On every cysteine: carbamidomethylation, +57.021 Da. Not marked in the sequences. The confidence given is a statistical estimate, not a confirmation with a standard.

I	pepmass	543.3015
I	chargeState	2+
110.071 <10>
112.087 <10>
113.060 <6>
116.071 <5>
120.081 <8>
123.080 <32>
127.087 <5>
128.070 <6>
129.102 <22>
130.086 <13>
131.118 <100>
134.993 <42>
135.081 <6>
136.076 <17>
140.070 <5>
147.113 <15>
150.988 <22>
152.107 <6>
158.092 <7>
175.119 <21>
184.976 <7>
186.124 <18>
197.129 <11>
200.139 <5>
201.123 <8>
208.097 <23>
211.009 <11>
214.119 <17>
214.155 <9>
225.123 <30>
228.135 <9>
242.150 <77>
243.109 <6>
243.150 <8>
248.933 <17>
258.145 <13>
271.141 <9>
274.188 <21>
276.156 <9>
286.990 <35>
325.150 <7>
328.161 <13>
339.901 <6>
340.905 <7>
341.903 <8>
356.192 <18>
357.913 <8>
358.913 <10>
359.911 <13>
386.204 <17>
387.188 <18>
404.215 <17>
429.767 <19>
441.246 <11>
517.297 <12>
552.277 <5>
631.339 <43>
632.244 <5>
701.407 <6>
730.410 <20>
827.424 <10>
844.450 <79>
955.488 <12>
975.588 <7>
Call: LQNVNLQEK
Match confidence: 0.99
Modified residues: none
Formula: C46H80N14O16
Mass error: +0.7 ppm
Explained intensity: 43%
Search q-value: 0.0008
Source protein: Large ribosomal subunit protein bL28 (rpmB, Q31S95)
Position in protein: 28-36
Organism: Synechococcus elongatus
Measured neutral mass: 1084.588 Da
Order not fixed by the main ion series: L1-Q2
Peaks accounted for: 129.10 y1-H2O, 130.09 y1-NH3, 147.11 y1, 214.16 a2, 225.12 b2-NH3, 242.15 b2, 258.15 y2-H2O, 276.16 y2, 328.16 internal-NVN, 356.19 b3, 386.20 y3-H2O, 387.19 y3-NH3, 404.22 y3, 441.25 internal-NVNL, 517.30 y4, 552.28 b5-NH3, 631.34 y5, 730.41 y6, 827.42 y7-NH3, 844.45 y7, 955.49 y8-NH3

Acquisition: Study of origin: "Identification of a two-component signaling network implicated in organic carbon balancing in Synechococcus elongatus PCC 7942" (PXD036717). The analysed material came from Synechococcus elongatus PCC 7942 = FACHB-805. Conditions of this sample: strain: PCC 7942; material: cells; genotype: sucrose export strain (CscB-SPS); extract: streptavidin-enriched biotinylated proteins; comparison: ManS-APEX2 bait versus parent strain without fusion. enzyme=trypsin. Acquisition was done on Q Exactive. Fragment m/z values are singly charged equivalents where a charge could be assigned, and as recorded otherwise.